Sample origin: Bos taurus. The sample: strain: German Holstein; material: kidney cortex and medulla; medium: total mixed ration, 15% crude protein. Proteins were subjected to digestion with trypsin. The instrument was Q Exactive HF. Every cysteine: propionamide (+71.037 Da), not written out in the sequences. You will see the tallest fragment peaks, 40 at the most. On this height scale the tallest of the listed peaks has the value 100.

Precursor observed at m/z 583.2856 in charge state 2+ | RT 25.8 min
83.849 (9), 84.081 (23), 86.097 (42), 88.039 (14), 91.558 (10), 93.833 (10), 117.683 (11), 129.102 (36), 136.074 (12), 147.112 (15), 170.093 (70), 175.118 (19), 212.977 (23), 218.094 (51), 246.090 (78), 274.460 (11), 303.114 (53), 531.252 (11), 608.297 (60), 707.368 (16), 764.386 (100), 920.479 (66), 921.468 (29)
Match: NMGVGVSSTASR (very high, 99%)
Modified residues: none
Matched intensity: 58%
Bond coverage: 6 of 11
Protein match: Solute carrier family 22 (Organic cation/carnitine transporter), member 5 (SLC22A5, Q2KJE9)
Organism: Bos taurus
Observed mass: 1164.557 Da
Residues whose order the peaks leave open: N1-M2, S7-S11
Explained peaks: 175.118 y1; 218.094 a2; 246.090 b2; 303.114 b3; 608.297 y6; 707.368 y7; 764.386 y8; 920.479 y10